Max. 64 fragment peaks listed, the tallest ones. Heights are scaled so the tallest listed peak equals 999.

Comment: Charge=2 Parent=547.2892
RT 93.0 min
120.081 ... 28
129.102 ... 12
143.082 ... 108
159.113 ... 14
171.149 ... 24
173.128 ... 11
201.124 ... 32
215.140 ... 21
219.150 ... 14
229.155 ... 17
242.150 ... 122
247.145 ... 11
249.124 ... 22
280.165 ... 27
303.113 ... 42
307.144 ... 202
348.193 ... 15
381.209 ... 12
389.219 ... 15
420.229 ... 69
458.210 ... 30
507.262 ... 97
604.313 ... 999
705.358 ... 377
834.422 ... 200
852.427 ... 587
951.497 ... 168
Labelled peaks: 120.081 -> imm(F) | 129.102 -> y1-H2O | 143.082 -> b1 | 173.128 -> internal SI-CO | 201.124 -> internal SI | 219.150 -> internal VF-CO | 242.150 -> b2 | 247.145 -> internal VF | 249.124 -> internal FT | 307.144 -> y2 | 348.193 -> internal VFT | 389.219 -> b3 | 420.229 -> y3 | 458.210 -> internal PSIC(+57.02) | 507.262 -> y4 | 604.313 -> y5 | 705.358 -> y6 | 834.422 -> y7-H2O | 852.427 -> y7 | 951.497 -> y8
Peptide matches:
1) (+43.01)-VVFTPSIC(+57.02)K, probability 80%
2) another sequence or form, probability 20%

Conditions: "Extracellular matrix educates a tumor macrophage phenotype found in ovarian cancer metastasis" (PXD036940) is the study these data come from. Derived from Homo sapiens. The sample: clinical group: ovarian cancer metastasis; extract: ECM enrichment, urea solubilization, trypsin digest. Protein cleavage by trypsin. Spectra from Q Exactive.